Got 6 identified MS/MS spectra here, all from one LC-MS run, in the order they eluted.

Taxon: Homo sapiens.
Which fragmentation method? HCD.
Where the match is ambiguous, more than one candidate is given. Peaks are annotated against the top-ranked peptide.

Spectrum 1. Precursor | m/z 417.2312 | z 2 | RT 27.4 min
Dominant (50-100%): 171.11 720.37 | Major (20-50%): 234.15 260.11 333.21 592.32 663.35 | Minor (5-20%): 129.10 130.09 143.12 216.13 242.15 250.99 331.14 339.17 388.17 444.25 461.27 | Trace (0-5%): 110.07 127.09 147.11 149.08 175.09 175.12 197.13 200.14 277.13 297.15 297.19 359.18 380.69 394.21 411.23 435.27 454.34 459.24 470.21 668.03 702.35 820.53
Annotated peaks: y1 +K 147.11, y2 +S 234.15, y3 +V 333.21, y4 +Q 461.27, y5 +M 592.32, y6 +A 663.35, y7 +G 720.37, b2 +LG 171.11, b3 +A 242.15, y1-18 129.10, y1-17 130.09, y2-18 216.13, y4-17 444.25, y7-18 702.35, a2 143.12, int(MQ) 260.11, int(AMQ) 331.14, int(MQV) 359.18, int(GAMQ) 388.17
Candidate: LGAMQVSK
Assignment confidence: confident
Alternative assignments: none in contention

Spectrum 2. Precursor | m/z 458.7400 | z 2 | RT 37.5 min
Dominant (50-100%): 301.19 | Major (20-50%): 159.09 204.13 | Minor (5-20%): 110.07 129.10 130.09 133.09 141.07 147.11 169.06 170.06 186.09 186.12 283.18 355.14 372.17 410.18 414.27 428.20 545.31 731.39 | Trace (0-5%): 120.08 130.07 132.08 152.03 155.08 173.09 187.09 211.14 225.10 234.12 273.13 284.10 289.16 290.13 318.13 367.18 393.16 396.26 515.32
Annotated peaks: y1 +K 147.11, y2 +G 204.13, y3 +P 301.19, y4 +I 414.27, y5 +M 545.31, y6 +W 731.39, b2 +AN 186.09, b3 +W 372.17, y1-18 129.10, y1-17 130.09, y2-18 186.12, y3-18 283.18, y4-18 396.26, b2-17 169.06, b3-17 355.14, int(PG) 155.08, int(IP) 211.14, int(WM-28) 290.13, int(WM) 318.13, W immonium 159.09
Candidate: ANWMIPGK
Assignment confidence: confident
Alternative assignments: none in contention

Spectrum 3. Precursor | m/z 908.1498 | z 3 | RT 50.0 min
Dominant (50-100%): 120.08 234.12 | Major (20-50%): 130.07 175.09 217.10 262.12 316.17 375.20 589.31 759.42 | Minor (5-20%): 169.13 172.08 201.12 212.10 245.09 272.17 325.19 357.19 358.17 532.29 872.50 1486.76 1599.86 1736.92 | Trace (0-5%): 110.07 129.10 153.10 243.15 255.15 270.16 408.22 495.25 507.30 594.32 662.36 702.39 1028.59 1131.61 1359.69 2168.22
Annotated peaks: y2 +PR 272.17, y4 +PY 532.29, y5 +G 589.31, y6 +L 702.39, y7 +G 759.42, y8 +L 872.50, y10 +GV 1028.59, y14 1486.76, y15 +L 1599.86, y16 +H 1736.92, b2 +NF 262.12, b3 +I 375.20, y2-17 255.15, b2-17 245.09, b3-18 357.19, b3-17 358.17, a2 234.12, int(IS) 201.12, int(PN) 212.10, int(PNI) 325.19, int(PNITVH) 662.36, H immonium 110.07, F immonium 120.08
Candidate: NFISPNITVHLQSENGVLGLGPYPR
Assignment confidence: confident
Alternative assignments: none in contention

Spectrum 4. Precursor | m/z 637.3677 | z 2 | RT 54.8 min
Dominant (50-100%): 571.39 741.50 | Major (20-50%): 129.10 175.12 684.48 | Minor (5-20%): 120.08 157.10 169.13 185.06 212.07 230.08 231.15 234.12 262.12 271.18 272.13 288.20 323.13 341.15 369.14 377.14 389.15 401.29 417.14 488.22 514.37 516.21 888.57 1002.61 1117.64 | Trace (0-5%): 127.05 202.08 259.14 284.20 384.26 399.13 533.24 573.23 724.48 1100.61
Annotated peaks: y1 +R 175.12, y2 +L 288.20, y3 +L 401.29, y4 +L 514.37, y5 +G 571.39, y6 +L 684.48, y7 +G 741.50, y8 +F 888.57, y9 +N 1002.61, y10 +D 1117.64, b2 +GV 157.10, b3 +D 272.13, b5 +NF 533.24, y2-17 271.18, y3-17 384.26, y7-17 724.48, y10-17 1100.61, b4-17 369.14, b5-17 516.21, b6-17 573.23, a2 129.10, int(DN-28) 202.08, int(DN) 230.08, int(NF-28) 234.12, int(NF) 262.12, int(LGL) 284.20, int(DNF) 377.14, F immonium 120.08
Candidate: GVDNFGLGLLLR
Assignment confidence: confident
Alternative assignments: none in contention

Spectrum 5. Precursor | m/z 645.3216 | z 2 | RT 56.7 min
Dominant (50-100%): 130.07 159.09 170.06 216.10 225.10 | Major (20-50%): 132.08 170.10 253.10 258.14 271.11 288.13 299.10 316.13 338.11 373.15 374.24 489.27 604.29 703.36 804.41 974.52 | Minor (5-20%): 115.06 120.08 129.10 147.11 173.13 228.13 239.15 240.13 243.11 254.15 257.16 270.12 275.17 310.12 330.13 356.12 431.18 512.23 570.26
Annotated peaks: y1 +K 147.11, y2 +Q 275.17, y3 +V 374.24, y4 +D 489.27, y5 +D 604.29, y6 +V 703.36, y7 +T 804.41, y9 +GL 974.52, b2 +WE 316.13, b3 +G 373.15, y1-18 129.10, y2-18 257.16, y2-17 258.14, a2 288.13, int(VDD) 330.13, int(TVDD) 431.18, W immonium 159.09
Candidate: WEGLTVDDVQK
Assignment confidence: confident
Alternative assignments: none in contention

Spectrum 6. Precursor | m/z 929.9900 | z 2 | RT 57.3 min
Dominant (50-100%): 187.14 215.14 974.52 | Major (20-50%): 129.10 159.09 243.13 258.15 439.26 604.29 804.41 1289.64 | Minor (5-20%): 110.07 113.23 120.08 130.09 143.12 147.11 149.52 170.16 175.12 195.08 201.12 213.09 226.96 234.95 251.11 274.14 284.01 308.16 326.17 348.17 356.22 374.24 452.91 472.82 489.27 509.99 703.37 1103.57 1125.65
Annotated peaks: y1 +K 147.11, y3 +VQ 374.24, y4 +D 489.27, y5 +D 604.29, y6 +V 703.37, y7 +T 804.41, y9 +GL 974.52, y10 +E 1103.57, y11 +W 1289.64, b2 +TL 215.14, y1-18 129.10, y1-17 130.09, y2-17 258.15, b4-18 439.26, a2 187.14, int(TV) 201.12, int(IE) 243.13, int(LIE) 356.22, W immonium 159.09
Candidate: TLIELWEGLTVDDVQK
Assignment confidence: confident
Alternative assignments: none in contention